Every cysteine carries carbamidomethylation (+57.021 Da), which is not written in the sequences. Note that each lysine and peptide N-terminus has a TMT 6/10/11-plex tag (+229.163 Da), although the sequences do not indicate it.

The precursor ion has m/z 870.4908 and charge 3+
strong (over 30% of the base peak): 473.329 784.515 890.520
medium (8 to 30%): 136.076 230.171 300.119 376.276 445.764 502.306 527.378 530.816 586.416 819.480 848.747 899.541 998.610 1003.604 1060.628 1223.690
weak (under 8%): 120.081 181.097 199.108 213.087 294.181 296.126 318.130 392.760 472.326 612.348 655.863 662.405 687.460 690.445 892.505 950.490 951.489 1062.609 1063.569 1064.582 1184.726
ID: ALLYEAIGYSETAVDPTLPK
How sure: 0.99
Modifications: only the fixed ones
Elemental formula: C115[13C]8H195N23[15N]2O36
Error: +3.8 ppm
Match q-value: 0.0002
Annotated peaks:
473.329: y2
784.515: y5
890.520: b6
1003.604: b7
136.076: immonium Y
1060.628: b8
899.541: y6
819.480: b5
300.119: int. SET-H2O
376.276: y1
1223.690: b9
998.610: y7
230.171: whole tag
586.416: y3
527.378: b3
392.760: y5^2
181.097: int. PT-H2O
690.445: b4
687.460: y4
213.087: int. DP
199.108: int. PT
318.130: int. SET

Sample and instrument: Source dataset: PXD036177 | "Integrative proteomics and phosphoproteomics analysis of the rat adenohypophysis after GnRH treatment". Sample species: Rattus norvegicus. Experimental condition: material: adenohypophysis; multiplexed conditions: negative control and GnRH (gonadorelin) treated. Peptides were generated by digestion with trypsin. The spectra come from Q Exactive HF, and fragmentation was by HCD.